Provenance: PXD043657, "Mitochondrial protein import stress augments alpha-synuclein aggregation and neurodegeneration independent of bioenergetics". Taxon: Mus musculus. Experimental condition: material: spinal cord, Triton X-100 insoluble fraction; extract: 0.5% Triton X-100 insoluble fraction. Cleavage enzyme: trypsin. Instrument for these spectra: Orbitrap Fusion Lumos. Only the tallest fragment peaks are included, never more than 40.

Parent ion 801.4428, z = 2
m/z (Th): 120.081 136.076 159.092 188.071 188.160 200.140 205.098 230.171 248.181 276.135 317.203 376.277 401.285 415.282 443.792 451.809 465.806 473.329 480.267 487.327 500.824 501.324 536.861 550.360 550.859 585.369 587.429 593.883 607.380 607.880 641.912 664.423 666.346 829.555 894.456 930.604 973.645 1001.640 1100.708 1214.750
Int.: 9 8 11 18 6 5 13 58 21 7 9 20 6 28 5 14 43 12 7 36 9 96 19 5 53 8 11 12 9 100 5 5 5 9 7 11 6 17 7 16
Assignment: (tmt)-SYWLDNFAK(tmt)
Estimated probability: 0.90
Modified residues: a TMT 6/10/11-plex tag on the N-terminus and a TMT 6/10/11-plex tag on K9; Molecular formula: C71[13C]8H114N14[15N]2O19; Theoretical neutral mass: 1600.8655 Da; Precursor error: +3.4 ppm; Matched intensity: 18%; Bond coverage: 5 of 8; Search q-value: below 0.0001; Protein: Mitochondrial adenyl nucleotide antiporter SLC25A24 (Slc25a24, Q8BMD8); Organism: Mus musculus; Neutral mass: 1600.871 Da; Residues the ladder does not order: L4-D5, N6-A8
Interpreted peaks: 120.081 immonium F; 136.076 immonium Y; 159.092 immonium W; 230.171 tag ion; 317.203 b1; 376.277 y1; 480.267 b2; 666.346 b3; 894.456 b5